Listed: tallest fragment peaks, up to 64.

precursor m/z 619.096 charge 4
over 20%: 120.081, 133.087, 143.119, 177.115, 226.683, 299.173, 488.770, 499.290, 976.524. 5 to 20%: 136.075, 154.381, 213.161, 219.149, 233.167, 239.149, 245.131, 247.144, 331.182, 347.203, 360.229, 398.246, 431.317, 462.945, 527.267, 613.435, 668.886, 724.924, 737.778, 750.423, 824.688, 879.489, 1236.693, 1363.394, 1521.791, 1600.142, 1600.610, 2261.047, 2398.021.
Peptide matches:
1. (cam)-IQVTPPGFQLVFLPFADDKRK | 0.40
Precursor neutral mass: 2472.355 Da
Labelled peaks: 120.081 -> imm(F) | 143.119 -> a1 | 213.161 -> int(LV) | 245.131 -> int(PF) | 247.144 -> int(VF) | 299.173 -> b2 | 331.182 -> y5^2+ | 360.229 -> int(LVF) | 398.246 -> b3 | 431.317 -> y3 | 488.770 -> y8^2+ | 499.290 -> b4 | 527.267 -> int(PPGFQ) | 724.924 -> y12^2+ | 750.423 -> b7 | 879.489 -> b8-18 | 976.524 -> y8 | 1236.693 -> y10

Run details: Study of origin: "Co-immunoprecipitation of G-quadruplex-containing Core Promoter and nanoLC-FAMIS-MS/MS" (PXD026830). The sample analysed here came from Homo sapiens. Experimental condition: strain: HEK293T; material: nuclear extract; extract: pull-down with biotinylated G4-containing core promoter DNA; treatment: vehicle (DMSO). Cleaved with trypsin. Setup: Orbitrap Exploris 480, HCD.